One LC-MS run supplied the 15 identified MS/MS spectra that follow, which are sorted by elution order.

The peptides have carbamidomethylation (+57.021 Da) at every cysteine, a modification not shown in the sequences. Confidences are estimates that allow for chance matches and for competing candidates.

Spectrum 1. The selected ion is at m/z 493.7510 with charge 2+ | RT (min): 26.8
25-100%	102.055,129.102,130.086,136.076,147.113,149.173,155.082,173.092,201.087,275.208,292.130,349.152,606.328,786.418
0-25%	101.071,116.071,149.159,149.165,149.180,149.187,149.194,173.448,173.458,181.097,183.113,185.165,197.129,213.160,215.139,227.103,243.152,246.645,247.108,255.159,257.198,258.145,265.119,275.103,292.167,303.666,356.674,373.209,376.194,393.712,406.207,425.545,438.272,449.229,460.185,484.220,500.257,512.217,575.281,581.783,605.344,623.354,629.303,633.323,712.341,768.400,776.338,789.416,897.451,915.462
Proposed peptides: {"AEYQGYKK": "very strong"}
Formula: C45H67N11O14; Bonds covered: 6 of 7; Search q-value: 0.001; Source protein: Outer membrane autotransporter barrel domain protein (HMPREF0397_1639, D5REK4); Residues: 3441-3448; Species: Fusobacterium nucleatum
Peaks accounted for:
| m/z | ion |
|---|---|
| 101.07 | Q immonium |
| 102.06 | E immonium |
| 129.10 | y1-18 |
| 130.09 | y1-17 |
| 136.08 | Y immonium |
| 147.11 | y1 |
| 173.09 | a2 |
| 201.09 | b2 |
| 257.20 | y2-18 |
| 275.21 | y2 |
| 292.13 | int YQ |
| 292.17 | int YK |
| 303.67 | y5-17^2+ |
| 349.15 | int YQG |
| 393.71 | y6^2+ |
| 438.27 | y3 |
| 449.23 | y7-18^2+ |
| 512.22 | int YQGY |
| 606.33 | y5-17 |
| 623.35 | y5 |
| 786.42 | y6 |
| 897.45 | y7-18 |
| 915.46 | y7 |

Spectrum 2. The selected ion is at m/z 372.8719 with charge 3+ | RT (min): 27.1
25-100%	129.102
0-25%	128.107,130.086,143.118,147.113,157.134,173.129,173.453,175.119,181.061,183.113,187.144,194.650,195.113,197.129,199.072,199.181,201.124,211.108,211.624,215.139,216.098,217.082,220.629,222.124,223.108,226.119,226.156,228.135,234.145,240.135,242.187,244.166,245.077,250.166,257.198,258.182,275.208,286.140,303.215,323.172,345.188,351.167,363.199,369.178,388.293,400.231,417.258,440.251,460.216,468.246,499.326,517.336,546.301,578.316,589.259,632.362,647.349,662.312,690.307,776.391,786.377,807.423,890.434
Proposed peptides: {"ILNETENKR": "strong"}
Formula: C46H81N15O17; Bonds covered: 7 of 8; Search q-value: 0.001; Source protein: Probable D-serine dehydratase (dsdA, Q8RFX6); Residues: 371-379; Species: Fusobacterium nucleatum
Peaks accounted for:
| m/z | ion |
|---|---|
| 175.12 | y1 |
| 199.18 | a2 |
| 303.22 | y2 |
| 400.23 | y3-17 |
| 417.26 | y3 |
| 546.30 | y4 |
| 647.35 | y5 |
| 776.39 | y6 |
| 890.43 | y7 |

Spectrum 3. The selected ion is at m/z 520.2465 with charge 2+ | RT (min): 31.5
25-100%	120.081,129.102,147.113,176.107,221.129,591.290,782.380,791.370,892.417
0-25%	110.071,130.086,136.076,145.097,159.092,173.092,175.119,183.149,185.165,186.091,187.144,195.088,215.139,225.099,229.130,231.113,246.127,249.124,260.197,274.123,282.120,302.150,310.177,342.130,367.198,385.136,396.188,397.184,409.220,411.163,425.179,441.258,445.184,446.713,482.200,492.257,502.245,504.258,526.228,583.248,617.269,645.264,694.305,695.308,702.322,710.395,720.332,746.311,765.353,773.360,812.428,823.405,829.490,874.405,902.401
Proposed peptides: {"FTAESHGYK": "very strong"}
Formula: C47H66N12O15; Bonds covered: 8 of 8; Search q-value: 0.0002; Source protein: Glutamate racemase (murI, Q8REE6); Residues: 122-130; Species: Fusobacterium nucleatum
Peaks accounted for:
| m/z | ion |
|---|---|
| 110.07 | H immonium |
| 120.08 | F immonium |
| 129.10 | y1-18 |
| 130.09 | y1-17 |
| 136.08 | Y immonium |
| 145.10 | int TA-28 |
| 147.11 | y1 |
| 173.09 | int TA |
| 195.09 | int HG |
| 221.13 | a2 |
| 225.10 | int SH |
| 231.11 | b2-18 |
| 249.12 | b2 |
| 282.12 | int SHG |
| 302.15 | b3-18 |
| 310.18 | y2 |
| 367.20 | y3 |
| 396.19 | y7^2+ |
| 411.16 | int ESHG |
| 425.18 | int AESH |
| 445.18 | int SHGY |
| 446.71 | y8^2+ |
| 504.26 | y4 |
| 591.29 | y5 |
| 702.32 | y6-18 |
| 720.33 | y6 |
| 773.36 | y7-18 |
| 791.37 | y7 |
| 874.41 | y8-18 |
| 892.42 | y8 |

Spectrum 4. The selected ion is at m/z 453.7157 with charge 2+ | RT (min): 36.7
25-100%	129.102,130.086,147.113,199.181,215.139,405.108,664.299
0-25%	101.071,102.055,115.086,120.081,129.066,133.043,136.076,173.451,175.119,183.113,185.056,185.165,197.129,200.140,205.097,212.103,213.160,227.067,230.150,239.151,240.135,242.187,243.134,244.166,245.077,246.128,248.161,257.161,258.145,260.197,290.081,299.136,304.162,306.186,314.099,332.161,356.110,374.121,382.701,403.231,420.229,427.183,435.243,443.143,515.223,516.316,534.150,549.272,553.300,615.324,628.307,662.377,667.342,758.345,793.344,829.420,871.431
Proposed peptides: {"LEDECIK": "very strong"}
Formula: C37H63N9O15S; Bonds covered: 6 of 6; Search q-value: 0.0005; Source protein: Adenosylmethionine-8-amino-7-oxononanoate aminotransferase (bioA, D5RA44); Residues: 197-203; Species: Fusobacterium nucleatum
Peaks accounted for:
| m/z | ion |
|---|---|
| 102.06 | E immonium |
| 129.10 | y1-18 |
| 130.09 | y1-17 |
| 133.04 | C(cam) immonium |
| 147.11 | y1 |
| 215.14 | a2 |
| 242.19 | y2-18 |
| 243.13 | b2 |
| 260.20 | y2 |
| 356.11 | int EDE-18 |
| 374.12 | int EDE |
| 405.11 | int DEC |
| 420.23 | y3 |
| 534.15 | int EDEC |
| 549.27 | y4 |
| 664.30 | y5 |
| 793.34 | y6 |

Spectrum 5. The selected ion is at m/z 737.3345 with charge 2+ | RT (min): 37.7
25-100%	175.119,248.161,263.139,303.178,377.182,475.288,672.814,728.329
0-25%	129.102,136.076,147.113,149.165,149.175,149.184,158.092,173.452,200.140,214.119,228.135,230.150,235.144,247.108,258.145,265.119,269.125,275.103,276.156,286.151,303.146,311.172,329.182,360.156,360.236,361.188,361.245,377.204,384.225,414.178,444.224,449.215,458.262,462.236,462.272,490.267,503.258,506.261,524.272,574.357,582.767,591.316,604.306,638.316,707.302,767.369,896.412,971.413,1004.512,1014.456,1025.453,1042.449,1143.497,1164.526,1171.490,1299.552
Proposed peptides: {"EYREEYTAEQR": "very strong"}
Formula: C62H92N18O24; Bonds covered: 9 of 10; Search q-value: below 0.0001; Source protein: DUF4304 domain-containing protein (HMPREF0397_1691, D5REQ6); Residues: 175-185; Species: Fusobacterium nucleatum
Peaks accounted for:
| m/z | ion |
|---|---|
| 136.08 | Y immonium |
| 158.09 | y1-17 |
| 175.12 | y1 |
| 265.12 | a2 |
| 275.10 | b2-18 |
| 286.15 | y2-17 |
| 303.18 | y2 |
| 449.22 | b3 |
| 503.26 | y4 |
| 582.77 | y9-17^2+ |
| 604.31 | y5 |
| 672.81 | y10^2+ |
| 707.30 | b5 |
| 728.33 | p-18^2+ |
| 767.37 | y6 |
| 896.41 | y7 |
| 971.41 | b7 |
| 1014.46 | a8 |
| 1025.45 | y8 |
| 1042.45 | b8 |
| 1143.50 | a9 |
| 1164.53 | y9-17 |
| 1171.49 | b9 |
| 1299.55 | b10 |

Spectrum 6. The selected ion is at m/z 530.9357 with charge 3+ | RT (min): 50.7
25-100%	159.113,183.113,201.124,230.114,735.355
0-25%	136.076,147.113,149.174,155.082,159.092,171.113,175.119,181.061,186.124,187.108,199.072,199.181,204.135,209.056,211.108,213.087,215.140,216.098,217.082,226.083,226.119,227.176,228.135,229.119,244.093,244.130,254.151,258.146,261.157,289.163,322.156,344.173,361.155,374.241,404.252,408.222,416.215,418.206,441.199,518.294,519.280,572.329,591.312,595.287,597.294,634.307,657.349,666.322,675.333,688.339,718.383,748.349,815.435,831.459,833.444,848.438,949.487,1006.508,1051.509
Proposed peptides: {"EVINEGTLTDDKEK": "very strong"}
Formula: C66H111N17O28; Bonds covered: 9 of 13; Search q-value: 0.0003; Source protein: Autotransporter beta-domain protein (HMPREF0397_1283, D5RDJ8); Residues: 427-440; Species: Fusobacterium nucleatum
Peaks accounted for:
| m/z | ion |
|---|---|
| 147.11 | y1 |
| 201.12 | a2 |
| 211.11 | b2-18 |
| 229.12 | b2 |
| 258.15 | y2-18 |
| 404.25 | y3 |
| 519.28 | y4 |
| 634.31 | y5 |
| 735.36 | y6 |
| 848.44 | y7 |
| 949.49 | y8 |
| 1006.51 | y9 |

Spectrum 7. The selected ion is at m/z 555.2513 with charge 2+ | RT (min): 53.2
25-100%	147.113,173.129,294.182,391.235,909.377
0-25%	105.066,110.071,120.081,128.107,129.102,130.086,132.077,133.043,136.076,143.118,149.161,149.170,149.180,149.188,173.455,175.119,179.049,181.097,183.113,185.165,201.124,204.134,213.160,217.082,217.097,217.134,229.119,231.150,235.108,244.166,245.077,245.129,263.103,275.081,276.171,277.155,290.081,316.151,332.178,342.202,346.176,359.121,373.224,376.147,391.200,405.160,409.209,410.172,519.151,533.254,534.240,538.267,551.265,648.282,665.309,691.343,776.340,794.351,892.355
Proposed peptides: {"SIDENCPFK": "very strong"}
Formula: C47H72N12O17S; Bonds covered: 7 of 8; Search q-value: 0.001; Source protein: AlwI restriction endonuclease (HMPREF0397_1779, D5REZ4); Residues: 296-304; Species: Fusobacterium nucleatum
Peaks accounted for:
| m/z | ion |
|---|---|
| 120.08 | F immonium |
| 129.10 | y1-18 |
| 130.09 | y1-17 |
| 133.04 | C(cam) immonium |
| 147.11 | y1 |
| 173.13 | a2 |
| 183.11 | b2-18 |
| 201.12 | b2 |
| 217.08 | int DE-28 |
| 217.13 | int PF-28 |
| 229.12 | int ID |
| 245.08 | int DE |
| 245.13 | int PF |
| 275.08 | int NC |
| 276.17 | y2-18 |
| 277.16 | y2-17 |
| 294.18 | y2 |
| 316.15 | b3 |
| 359.12 | int DEN |
| 373.22 | y3-18 |
| 391.24 | y3 |
| 405.16 | int CPF |
| 519.15 | int DENC |
| 533.25 | y4-18 |
| 534.24 | y4-17 |
| 551.27 | y4 |
| 648.28 | y5-17 |
| 665.31 | y5 |
| 776.34 | y6-18 |
| 794.35 | y6 |
| 892.36 | y7-17 |
| 909.38 | y7 |

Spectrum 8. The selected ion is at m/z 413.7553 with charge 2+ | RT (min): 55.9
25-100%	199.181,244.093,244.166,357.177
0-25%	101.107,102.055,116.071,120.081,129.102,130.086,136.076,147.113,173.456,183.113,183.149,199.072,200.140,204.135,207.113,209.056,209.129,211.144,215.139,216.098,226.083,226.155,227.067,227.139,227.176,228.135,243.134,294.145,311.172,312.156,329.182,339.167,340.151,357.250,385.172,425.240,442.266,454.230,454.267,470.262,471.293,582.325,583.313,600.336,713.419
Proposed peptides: {"ILENIPK": "very strong"}
Formula: C38H67N9O11; Bonds covered: 6 of 6; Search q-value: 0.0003; Source protein: Polysaccharide chain length determinant N-terminal domain-containing protein (HMPREF0397_1961, D5RFH6); Residues: 135-141; Species: Fusobacterium nucleatum
Peaks accounted for:
| m/z | ion |
|---|---|
| 101.11 | K immonium |
| 102.06 | E immonium |
| 129.10 | y1-18 |
| 130.09 | y1-17 |
| 147.11 | y1 |
| 183.15 | int IP-28 |
| 199.18 | a2 |
| 200.14 | int NI-28 |
| 211.14 | int IP |
| 215.14 | int LE-28 |
| 216.10 | int EN-28 |
| 226.08 | int EN-18 |
| 226.16 | y2-18 |
| 227.14 | y2-17 |
| 227.18 | b2 |
| 228.14 | int NI |
| 243.13 | int LE |
| 244.09 | int EN |
| 244.17 | y2 |
| 339.17 | int LEN-18 |
| 357.18 | int LEN |
| 357.25 | y3 |
| 442.27 | a4 |
| 454.23 | int ENIP |
| 454.27 | y4-17 |
| 470.26 | b4 |
| 471.29 | y4 |
| 582.33 | y5-18 |
| 583.31 | y5-17 |
| 600.34 | y5 |
| 713.42 | y6 |

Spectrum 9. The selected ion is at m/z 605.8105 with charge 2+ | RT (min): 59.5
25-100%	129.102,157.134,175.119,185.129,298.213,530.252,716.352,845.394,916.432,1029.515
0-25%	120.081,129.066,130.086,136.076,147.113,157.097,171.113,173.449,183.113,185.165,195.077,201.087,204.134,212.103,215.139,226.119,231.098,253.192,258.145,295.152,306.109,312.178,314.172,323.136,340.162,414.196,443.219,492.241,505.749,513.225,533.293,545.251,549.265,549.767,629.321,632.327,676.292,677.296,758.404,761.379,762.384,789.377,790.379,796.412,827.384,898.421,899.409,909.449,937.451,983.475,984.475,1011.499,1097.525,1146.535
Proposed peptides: {"RVCEMIFQK": "strong"}
Formula: C52H87N15O14S2; Bonds covered: 4 of 8; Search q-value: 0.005; Source protein: Polysaccharide biosynthesis protein (cap5D, D5RFH5); Residues: 420-428; Species: Fusobacterium nucleatum
Peaks accounted for:
| m/z | ion |
|---|---|
| 120.08 | F immonium |
| 129.10 | y1-18 |
| 130.09 | y1-17 |
| 147.11 | y1 |
| 258.15 | y2-17 |
| 545.25 | b4 |
| 676.29 | b5 |
| 761.38 | a6 |
| 789.38 | b6 |

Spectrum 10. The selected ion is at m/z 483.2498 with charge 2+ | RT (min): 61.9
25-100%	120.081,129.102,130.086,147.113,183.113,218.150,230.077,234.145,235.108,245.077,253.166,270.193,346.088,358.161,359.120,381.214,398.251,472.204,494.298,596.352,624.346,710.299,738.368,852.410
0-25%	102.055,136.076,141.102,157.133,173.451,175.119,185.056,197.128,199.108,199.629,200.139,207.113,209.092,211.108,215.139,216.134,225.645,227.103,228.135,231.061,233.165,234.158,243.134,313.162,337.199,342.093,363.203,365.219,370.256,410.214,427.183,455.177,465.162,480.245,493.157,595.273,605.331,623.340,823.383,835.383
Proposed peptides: {"INDEIFSK": "very strong"}
Formula: C43H68N10O15; Bonds covered: 7 of 7; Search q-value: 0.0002; Source protein: dTMP kinase (tmk, D5RBS9); Residues: 211-218; Species: Fusobacterium nucleatum
Peaks accounted for:
| m/z | ion |
|---|---|
| 102.06 | E immonium |
| 120.08 | F immonium |
| 129.10 | y1-18 |
| 130.09 | y1-17 |
| 147.11 | y1 |
| 200.14 | a2 |
| 211.11 | b2-17 |
| 216.13 | y2-18 |
| 228.14 | b2 |
| 234.15 | y2 |
| 358.16 | int DEI |
| 359.12 | int NDE |
| 363.20 | y3-18 |
| 381.21 | y3 |
| 455.18 | b4-17 |
| 472.20 | b4 |
| 494.30 | y4 |
| 605.33 | y5-18 |
| 623.34 | y5 |
| 738.37 | y6 |
| 835.38 | y7-17 |
| 852.41 | y7 |

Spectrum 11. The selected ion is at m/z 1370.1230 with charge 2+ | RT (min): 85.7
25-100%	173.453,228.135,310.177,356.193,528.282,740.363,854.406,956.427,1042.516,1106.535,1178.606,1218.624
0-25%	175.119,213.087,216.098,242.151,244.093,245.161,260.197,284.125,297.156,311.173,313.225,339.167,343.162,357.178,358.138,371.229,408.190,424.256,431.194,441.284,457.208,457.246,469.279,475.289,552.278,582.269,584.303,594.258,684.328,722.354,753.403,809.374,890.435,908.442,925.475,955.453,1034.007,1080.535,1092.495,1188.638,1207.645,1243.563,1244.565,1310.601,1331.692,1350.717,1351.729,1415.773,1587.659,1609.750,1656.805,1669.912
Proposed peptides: {"GGLQIDQNVNLDNDSNSTNPDAFYK": "very strong"}
Formula: C115H175N33O45; Bonds covered: 13 of 24; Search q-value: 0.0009; Source protein: Autotransporter beta-domain protein (HMPREF0397_1159, D5RD74); Residues: 931-955; Species: Fusobacterium nucleatum
Peaks accounted for:
| m/z | ion |
|---|---|
| 228.14 | b3 |
| 284.13 | int PDA |
| 310.18 | y2 |
| 339.17 | b4-17 |
| 343.16 | int NLD |
| 356.19 | b4 |
| 357.18 | int QID |
| 358.14 | int DQN |
| 431.19 | int PDAF |
| 441.28 | a5 |
| 457.21 | int DQNV |
| 457.25 | y3 |
| 469.28 | b5 |
| 528.28 | y4 |
| 584.30 | b6 |
| 594.26 | int PDAFY |
| 722.35 | y6-18 |
| 740.36 | y6 |
| 809.37 | b8-17 |
| 854.41 | y7 |
| 908.44 | b9-17 |
| 925.48 | b9 |
| 955.45 | y8 |
| 1243.56 | y11 |
| 1244.57 | y11 13C |
| 1587.66 | y14 |

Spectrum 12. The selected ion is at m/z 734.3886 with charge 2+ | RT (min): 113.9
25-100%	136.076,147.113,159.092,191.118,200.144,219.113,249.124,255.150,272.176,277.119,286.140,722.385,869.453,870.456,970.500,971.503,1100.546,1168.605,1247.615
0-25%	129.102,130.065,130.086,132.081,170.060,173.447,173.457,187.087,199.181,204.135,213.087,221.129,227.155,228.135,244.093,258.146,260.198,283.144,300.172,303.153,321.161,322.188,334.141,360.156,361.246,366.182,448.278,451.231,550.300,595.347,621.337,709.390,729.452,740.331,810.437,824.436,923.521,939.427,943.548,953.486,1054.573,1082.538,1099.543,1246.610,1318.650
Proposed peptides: {"WLGGMLTNFSTIK": "very strong"}
Formula: C68H106N16O18S; Bonds covered: 9 of 12; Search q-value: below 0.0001; Source protein: Small ribosomal subunit protein uS2 (rpsB, Q8RIH7); Residues: 96-108; Species: Fusobacterium nucleatum
Peaks accounted for:
| m/z | ion |
|---|---|
| 129.10 | y1-18 |
| 130.09 | y1-17 |
| 147.11 | y1 |
| 159.09 | W immonium |
| 228.14 | int LGG |
| 260.20 | y2 |
| 272.18 | a2 |
| 300.17 | b2 |
| 361.25 | y3 |
| 448.28 | y4 |
| 595.35 | y5 |
| 709.39 | y6 |
| 810.44 | y7 |
| 923.52 | y8 |
| 1168.61 | y11 |
Likely also present: FAFETFTAVERF (2+, m/z 732.86): b2 219.11, y2 322.19, b3 366.18, y3 451.23, y4 550.30, y5 621.34, y6 722.39, y7 869.45, y8 970.50, y9 1099.54, y10 1246.61

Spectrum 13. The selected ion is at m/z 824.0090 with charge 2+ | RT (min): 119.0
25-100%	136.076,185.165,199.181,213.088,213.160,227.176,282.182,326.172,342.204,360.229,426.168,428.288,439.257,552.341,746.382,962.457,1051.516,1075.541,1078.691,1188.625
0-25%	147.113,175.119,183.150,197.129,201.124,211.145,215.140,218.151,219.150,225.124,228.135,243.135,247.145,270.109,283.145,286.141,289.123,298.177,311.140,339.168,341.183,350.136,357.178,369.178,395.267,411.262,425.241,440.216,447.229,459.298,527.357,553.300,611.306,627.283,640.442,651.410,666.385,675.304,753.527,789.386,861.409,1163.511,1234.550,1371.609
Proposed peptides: {"VIELNPDIIIVPIAK": "very strong"}
Formula: C78H135N17O21; Bonds covered: 10 of 14; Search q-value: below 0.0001; Source protein: Periplasmic binding protein (hmuT, D5RA77); Residues: 220-234; Species: Fusobacterium nucleatum
Peaks accounted for:
| m/z | ion |
|---|---|
| 147.11 | y1 |
| 185.17 | a2 |
| 201.12 | y2-17 |
| 213.16 | b2 |
| 218.15 | y2 |
| 282.18 | int PIA |
| 326.17 | int PDI |
| 339.17 | int ELN-18 |
| 342.20 | b3 |
| 357.18 | int ELN |
| 411.26 | y4-17 |
| 428.29 | y4 |
| 439.26 | int PDII |
| 440.22 | int LNPD |
| 527.36 | y5 |
| 552.34 | int PDIII |
| 640.44 | y6 |
| 651.41 | int PDIIIV |
| 666.39 | b6 |
| 753.53 | y7 |
| 1078.69 | y10 |

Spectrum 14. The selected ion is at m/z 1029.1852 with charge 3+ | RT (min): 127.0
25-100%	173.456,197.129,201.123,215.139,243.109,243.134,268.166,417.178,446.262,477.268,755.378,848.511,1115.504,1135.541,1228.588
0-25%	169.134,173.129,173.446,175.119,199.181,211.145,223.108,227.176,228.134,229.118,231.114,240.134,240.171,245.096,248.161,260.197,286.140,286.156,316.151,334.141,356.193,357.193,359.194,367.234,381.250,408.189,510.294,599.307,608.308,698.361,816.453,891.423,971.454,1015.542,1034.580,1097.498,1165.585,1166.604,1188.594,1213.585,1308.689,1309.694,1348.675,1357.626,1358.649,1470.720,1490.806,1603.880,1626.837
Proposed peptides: {"GGQISLTSEVVNYPGILEISGSEFMTQTK": "strong"}
Formula: C135H217N33O47S; Bonds covered: 12 of 28; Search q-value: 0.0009; Source protein: Putative alkyl hydroperoxide reductase F subunit (trxB, D5RDF1); Residues: 39-67; Species: Fusobacterium nucleatum
Peaks accounted for:
| m/z | ion |
|---|---|
| 243.11 | b3 |
| 248.16 | y2 |
| 268.17 | int PGI |
| 316.15 | int SEV |
| 356.19 | b4 |
| 359.19 | y3-17 |
| 381.25 | int PGIL |
| 477.27 | y4 |
| 510.29 | int PGILE |
| 608.31 | y5 |
| 755.38 | y6 |
| 971.45 | y8 |
| 1097.50 | y10-18 |
| 1115.50 | y10 |
| 1228.59 | y11 |
| 1348.68 | b13 |
| 1357.63 | y12 |
| 1470.72 | y13 |
Likely also present: VWAVIEDVIADHPVLLNR (2+, m/z 1030.07): y1 175.12, b2 286.16, b3 357.19, y7 848.51, y9 1034.58, y13 1490.81, y14 1603.88

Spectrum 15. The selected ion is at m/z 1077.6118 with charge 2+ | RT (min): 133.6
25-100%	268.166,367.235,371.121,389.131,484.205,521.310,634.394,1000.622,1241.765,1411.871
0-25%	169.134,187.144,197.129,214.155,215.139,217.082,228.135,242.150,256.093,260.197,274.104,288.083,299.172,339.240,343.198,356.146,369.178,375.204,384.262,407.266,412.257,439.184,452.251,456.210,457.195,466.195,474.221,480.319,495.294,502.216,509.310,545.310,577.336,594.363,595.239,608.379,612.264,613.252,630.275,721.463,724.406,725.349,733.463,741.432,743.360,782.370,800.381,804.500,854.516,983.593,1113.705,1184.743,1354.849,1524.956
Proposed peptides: {"DGDTLQLGIGAIPVAVLNFLK": "very strong"}
Formula: C99H164N24O29; Bonds covered: 16 of 20; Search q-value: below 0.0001; Source protein: 4-hydroxybutyrate coenzyme A transferase (cat, D5RAM8); Residues: 210-230; Species: Fusobacterium nucleatum
Peaks accounted for:
| m/z | ion |
|---|---|
| 169.13 | int PV-28 |
| 187.14 | int TL-28 |
| 197.13 | int PV |
| 214.16 | int LQ-28 |
| 215.14 | int TL |
| 217.08 | int DT |
| 228.14 | int LN |
| 242.15 | int LQ |
| 256.09 | int GDT-18 |
| 260.20 | y2 |
| 268.17 | int PVA |
| 274.10 | int GDT |
| 288.08 | b3 |
| 299.17 | int QLG |
| 343.20 | int TLQ |
| 367.24 | int PVAV |
| 371.12 | b4-18 |
| 375.20 | int LNF |
| 389.13 | b4 |
| 407.27 | y3 |
| 412.26 | int LQLG |
| 474.22 | a5 |
| 480.32 | int PVAVL |
| 484.21 | b5-18 |
| 502.22 | b5 |
| 521.31 | y4 |
| 594.36 | int PVAVLN |
| 612.26 | b6-18 |
| 613.25 | b6-17 |
| 630.28 | b6 |
| 634.39 | y5 |
| 725.35 | b7-18 |
| 733.46 | y6 |
| 743.36 | b7 |
| 782.37 | b8-18 |
| 800.38 | b8 |
| 804.50 | y7 |
| 983.59 | y9-17 |
| 1000.62 | y9 |
| 1113.71 | y10 |
| 1184.74 | y11 |
| 1241.77 | y12 |
| 1354.85 | y13 |
| 1411.87 | y14 |
| 1524.96 | y15 |

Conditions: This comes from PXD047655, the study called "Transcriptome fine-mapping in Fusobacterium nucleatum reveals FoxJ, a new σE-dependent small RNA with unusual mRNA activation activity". Species: Fusobacterium nucleatum subsp. nucleatum ATCC 23726. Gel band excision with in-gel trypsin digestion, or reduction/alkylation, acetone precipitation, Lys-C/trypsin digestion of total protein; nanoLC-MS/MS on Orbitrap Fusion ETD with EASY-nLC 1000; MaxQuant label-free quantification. Conditions of this sample: strain: ATCC 23726; material: cells; genome: NZ_CP028109.1. Protein digestion was performed with trypsin. Fragmentation was carried out by HCD, with Orbitrap Fusion as the instrument.